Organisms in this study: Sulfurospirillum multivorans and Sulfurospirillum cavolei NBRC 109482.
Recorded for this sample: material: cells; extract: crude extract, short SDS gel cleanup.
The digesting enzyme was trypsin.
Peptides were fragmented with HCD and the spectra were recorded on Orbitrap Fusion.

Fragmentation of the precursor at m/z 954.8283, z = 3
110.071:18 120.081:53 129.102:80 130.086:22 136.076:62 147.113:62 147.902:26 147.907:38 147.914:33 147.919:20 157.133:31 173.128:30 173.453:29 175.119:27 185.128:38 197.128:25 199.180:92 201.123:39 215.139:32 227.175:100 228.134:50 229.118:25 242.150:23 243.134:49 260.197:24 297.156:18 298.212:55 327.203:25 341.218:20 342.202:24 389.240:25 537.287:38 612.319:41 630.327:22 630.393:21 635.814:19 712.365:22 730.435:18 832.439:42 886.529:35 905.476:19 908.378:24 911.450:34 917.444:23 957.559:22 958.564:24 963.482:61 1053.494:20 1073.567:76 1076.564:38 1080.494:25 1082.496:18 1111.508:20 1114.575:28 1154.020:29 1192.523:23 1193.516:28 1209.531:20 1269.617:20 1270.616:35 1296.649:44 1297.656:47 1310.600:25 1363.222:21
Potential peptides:
  VGAVMATPVDQEALAIGYLMSENIIEK - highly likely, 90%
Precursor error: +2.7 ppm | Share of listed intensity explained: 34% | Cleavages seen: 10 of 26 | Organism: Sulfurospirillum multivorans | Measured neutral mass: 2861.463 Da | Order taken from the database: V1-A3, M5-T7, P8-A13, L14-I16, G17-Y18, S21-I24, I25-E26
Matched peaks: 129.10 -> a2; 136.08 -> imm(Y); 147.11 -> y1; 963.48 -> y8; 298.21 -> int LAI; 228.13 -> b3; 1297.66 -> y11 M+1; 1296.65 -> y11; 832.44 -> y7; 612.32 -> b7-H2O; 1076.56 -> y9; 327.20 -> b4; 389.24 -> y3; 242.15 -> int AIG; 130.09 -> y1-NH3; 630.33 -> b7; 1269.62 -> b13; 341.22 -> int NII